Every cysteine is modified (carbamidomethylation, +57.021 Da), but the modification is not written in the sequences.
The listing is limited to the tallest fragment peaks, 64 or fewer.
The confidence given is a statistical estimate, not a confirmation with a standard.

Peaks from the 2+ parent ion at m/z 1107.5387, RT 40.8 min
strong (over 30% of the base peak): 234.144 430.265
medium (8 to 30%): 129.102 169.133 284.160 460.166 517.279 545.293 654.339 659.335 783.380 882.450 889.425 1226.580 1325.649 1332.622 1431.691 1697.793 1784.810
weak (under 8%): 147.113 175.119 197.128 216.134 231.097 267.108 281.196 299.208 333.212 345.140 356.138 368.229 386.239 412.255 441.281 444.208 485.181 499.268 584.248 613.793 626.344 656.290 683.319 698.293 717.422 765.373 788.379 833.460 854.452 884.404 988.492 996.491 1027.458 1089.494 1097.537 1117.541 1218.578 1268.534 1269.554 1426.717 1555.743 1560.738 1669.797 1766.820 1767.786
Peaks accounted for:
* 147.11 = y1
* 234.14 = y2
* 333.21 = y3
* 430.27 = y4
* 545.29 = y5
* 659.34 = y6
* 788.38 = y7
* 889.43 = y8
* 988.49 = y9
* 1117.54 = y10
* 1218.58 = y11
* 1332.62 = y12
* 1431.69 = y13
* 1560.74 = y14
* 1697.79 = y15
* 299.21 = b3
* 386.24 = b4
* 517.28 = b5
* 654.34 = b6
* 783.38 = b7
* 882.45 = b8
* 996.49 = b9
* 1097.54 = b10
* 1226.58 = b11
* 613.79 = b11++
* 1325.65 = b12
* 1555.74 = b14
* 1669.80 = b15
* 1784.81 = b16
* 129.10 = y1-H2O
* 216.13 = y2-H2O
* 412.26 = y4-H2O
* 281.20 = b3-H2O
* 368.23 = b4-H2O
* 499.27 = b5-H2O
* 765.37 = b7-H2O
* 1767.79 = b16-NH3
* 626.34 = a6
* 854.45 = a8
* 169.13 = internal-PV-CO
* 197.13 = internal-PV
* 231.10 = internal-TE
* 267.11 = internal-HE
* 284.16 = internal-PVS
* 345.14 = internal-NTE
* 356.14 = internal-SMH
* 444.21 = internal-EVNT
* 460.17 = internal-TEND
* 485.18 = internal-SMHE
Proposed sequence: KAVSMHEVNTEVTENDPVSK
ID confidence: very high, 99%
Competing matches: none
Formula: C92H152N26O35S
Calculated mass: 2213.0634 Da
Bond coverage: 17 of 19
Protein match: Sodium/calcium exchanger 1 (SLC8A1, P32418)
Position in protein: 389-408

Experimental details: The sample is from Homo sapiens. Conditions of this sample: clinical group: histologically normal; time: adult; material: frontal cortex; extract: basic reversed-phase peptide fractionation; method: basic reversed-phase fractionation, LTQ Orbitrap Elite; fraction: 18. Digestion of the proteins employed trypsin. MS2 fragmentation method: HCD.